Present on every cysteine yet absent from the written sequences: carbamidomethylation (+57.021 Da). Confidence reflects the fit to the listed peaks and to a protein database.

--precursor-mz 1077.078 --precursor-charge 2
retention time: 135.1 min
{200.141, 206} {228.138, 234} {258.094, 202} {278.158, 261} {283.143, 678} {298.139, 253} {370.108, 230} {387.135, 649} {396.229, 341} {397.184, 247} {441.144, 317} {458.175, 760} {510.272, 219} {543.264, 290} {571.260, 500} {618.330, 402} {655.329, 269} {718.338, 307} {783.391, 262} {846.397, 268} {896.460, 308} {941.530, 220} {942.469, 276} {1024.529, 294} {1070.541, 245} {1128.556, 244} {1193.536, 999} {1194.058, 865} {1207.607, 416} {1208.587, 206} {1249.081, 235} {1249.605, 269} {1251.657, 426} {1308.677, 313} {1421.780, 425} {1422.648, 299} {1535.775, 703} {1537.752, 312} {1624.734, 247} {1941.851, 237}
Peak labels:
618.330	y6+
655.329	b5+
783.391	b6+ +Q
896.460	b7+ +L
1024.529	b8+ +Q
1251.657	b10+ +NL
1308.677	b11+ +G
1421.780	b12+ +I
1535.775	b13+ +N
283.143	internal NPA
396.229	internal INPA
397.184	internal NPAN
Assignment: FQEHLQLQNLGINPANIGF [90%]
PTMs: none | Molecular formula: C98H149N27O28 | Theoretical neutral mass: 2152.1065 Da | Explained intensity: 32% | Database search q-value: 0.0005 | From protein: Clathrin heavy chain 1 (CLTC, Q00610) | Residues: 9-27 | Protein's organism: Homo sapiens | Order not shown by the fragments: F1-L5, N9-L10, P14-F19

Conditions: Species: Homo sapiens. The sample: strain: HK-2; material: cells; treatment: sodium oxalate. Protein digestion was performed with trypsin. Fragmentation by HCD; spectra measured on Q Exactive.